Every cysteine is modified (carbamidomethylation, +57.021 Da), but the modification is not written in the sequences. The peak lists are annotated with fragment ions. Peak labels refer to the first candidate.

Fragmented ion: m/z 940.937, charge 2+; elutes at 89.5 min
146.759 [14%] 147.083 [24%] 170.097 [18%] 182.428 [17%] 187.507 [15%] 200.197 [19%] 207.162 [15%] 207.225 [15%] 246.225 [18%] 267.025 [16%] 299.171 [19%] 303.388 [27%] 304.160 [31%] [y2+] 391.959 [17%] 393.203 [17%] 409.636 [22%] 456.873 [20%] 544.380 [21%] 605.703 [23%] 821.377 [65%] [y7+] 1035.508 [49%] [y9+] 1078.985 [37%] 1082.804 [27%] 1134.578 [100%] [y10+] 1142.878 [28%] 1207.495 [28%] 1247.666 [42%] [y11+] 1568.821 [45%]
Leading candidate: GESDNMIVTILSAMDER (highly likely, 90%)
PTMs: none
Matched intensity: 37%
Backbone bonds with an ion: 5 of 16
Protein: Eukaryotic translation initiation factor 5A (G4VDD2)
Protein positions: 133-149
Protein's organism: Schistosoma mansoni

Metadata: The biological source of the sample is Schistosoma mansoni. Sample details: material: esophageal fragment of adult worm; time: adult, 45 days after mouse infection. The proteins underwent trypsin digestion. Source instrument: Q Exactive HF.